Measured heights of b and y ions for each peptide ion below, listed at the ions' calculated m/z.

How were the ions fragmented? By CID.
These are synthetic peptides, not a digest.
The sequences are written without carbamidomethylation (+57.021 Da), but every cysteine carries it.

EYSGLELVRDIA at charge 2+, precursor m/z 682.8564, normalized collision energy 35
474.267, Intensität 32 y4
524.277, Intensität 4 b9 2+
536.803, Intensität 2 y10 2+
550.251, Intensität 6 b5
573.336, Intensität 26 y5
581.791, Intensität 34 b10 2+
618.335, Intensität 4 y11 2+
638.333, Intensität 100 b11 2+
792.377, Intensität 13 b7
815.462, Intensität 17 y7
891.446, Intensität 17 b8
928.546, Intensität 2 y8
985.568, Intensität 4 y9
1047.547, Intensität 11 b9
1072.600, Intensität 9 y10
1162.574, Intensität 21 b10

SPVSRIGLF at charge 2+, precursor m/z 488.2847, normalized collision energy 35
166.086, Intensität 100 y1
185.092, Intensität 14 b2
264.150, Intensität 2 b5 2+
279.170, Intensität 47 y2
349.203, Intensität 7 b7 2+
371.193, Intensität 5 b4
396.242, Intensität 28 y7 2+
405.745, Intensität 74 b8 2+
444.769, Intensität 5 y8 2+
640.378, Intensität 2 b6
692.409, Intensität 5 y6
697.399, Intensität 42 b7
791.477, Intensität 28 y7
810.483, Intensität 86 b8

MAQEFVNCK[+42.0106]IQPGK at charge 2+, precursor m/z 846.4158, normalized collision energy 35
301.187, Intensität 53 y3
331.143, Intensität 2 b3
429.246, Intensität 16 y4
460.186, Intensität 4 b4
542.330, Intensität 7 y5
543.292, Intensität 1 y9 2+
607.254, Intensität 6 b5
706.323, Intensität 13 b6
712.435, Intensität 7 y6
745.377, Intensität 9 y12 2+
780.896, Intensität 1 y13 2+
820.366, Intensität 6 b7
872.466, Intensität 13 y7
980.396, Intensität 4 b8
986.509, Intensität 40 y8
1085.577, Intensität 18 y9
1150.502, Intensität 8 b9
1232.646, Intensität 13 y10
1263.586, Intensität 46 b10
1361.688, Intensität 6 y11
1391.645, Intensität 100 b11
1545.719, Intensität 2 b13